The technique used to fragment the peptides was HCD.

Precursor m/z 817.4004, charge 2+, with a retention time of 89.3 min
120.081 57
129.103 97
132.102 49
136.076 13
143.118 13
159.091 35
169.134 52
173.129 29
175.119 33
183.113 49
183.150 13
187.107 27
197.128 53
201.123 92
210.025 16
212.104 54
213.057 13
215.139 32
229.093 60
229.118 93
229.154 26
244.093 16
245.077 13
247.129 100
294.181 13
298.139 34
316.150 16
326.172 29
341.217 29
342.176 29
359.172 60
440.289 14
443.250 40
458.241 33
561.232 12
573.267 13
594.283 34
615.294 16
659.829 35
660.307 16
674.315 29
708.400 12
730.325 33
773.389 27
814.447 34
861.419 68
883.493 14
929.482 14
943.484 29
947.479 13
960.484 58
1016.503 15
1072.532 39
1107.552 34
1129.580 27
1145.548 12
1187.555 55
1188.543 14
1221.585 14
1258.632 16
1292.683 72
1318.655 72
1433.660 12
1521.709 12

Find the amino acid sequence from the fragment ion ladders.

The precursor has m/z 817.4004 and charge 2+, which gives a neutral mass of 1632.786 Da.

y series, C-terminal residue first, counted from water plus a proton (19.018):
y1 132.102: +113.084 = L/I
y2 247.129: +115.027 = D
y 861.419: +614.290 = an unassigned stretch
y 960.484: +99.065 = V
y 1107.552: +147.068 = F
y 1221.585: +114.033 = N
y 1318.655: +97.070 = P
Final y -> MH+: 315.14 = a gap consistent with E + W

For the b series, read from the N-terminus and start from a proton (1.007):
b2 201.123: +200.116 = a gap consistent with L/I + S, or T + V
b3 316.150: +115.027 = D
b 674.315: +358.165 = an unassigned stretch
b 773.389: +99.074 = V
b 1016.503: +243.114 = a gap consistent with D + K, or G + W, or R + S
b 1129.580: +113.077 = L/I
b 1258.632: +129.052 = E
Subtract the last b ion from the whole peptide (MH+, less water): 357.15 = an unassigned stretch

Given the precursor mass, the b ion at 1258.632 and the y ion at 247.129 break bonds that are 129.04 apart: E

These steps get as far as [gap 200.116]DPNFV[gap 243.114]LEEDL, leaving the gaps open. L stands for leucine or isoleucine, which have the same mass.

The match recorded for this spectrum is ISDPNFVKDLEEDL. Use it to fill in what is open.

IS accounts for the 200.116 gap (calc. 200.116).
KD accounts for the 243.114 gap (calc. 243.122).
Its calculated mass is 1632.788 Da, and the precursor gives 1632.786.

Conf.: almost certain, 99%
Fragment matches: imm. F at 120.081, y1 at 132.102, a2 at 173.129, b2-18 at 183.113, b2 at 201.123, internal PN at 212.104, y2-18 at 229.118, internal ED at 245.077, y2 at 247.129, b3-18 at 298.139, b3 at 316.150, internal PNF at 359.172, internal PNFV at 458.241, y11^2+ at 659.829, b6 at 674.315, b7 at 773.389, y7 at 861.419, y8 at 960.484, b9 at 1016.503, y9 at 1107.552, b10 at 1129.580, y10 at 1221.585, b11 at 1258.632, y11 at 1318.655, y12 at 1433.660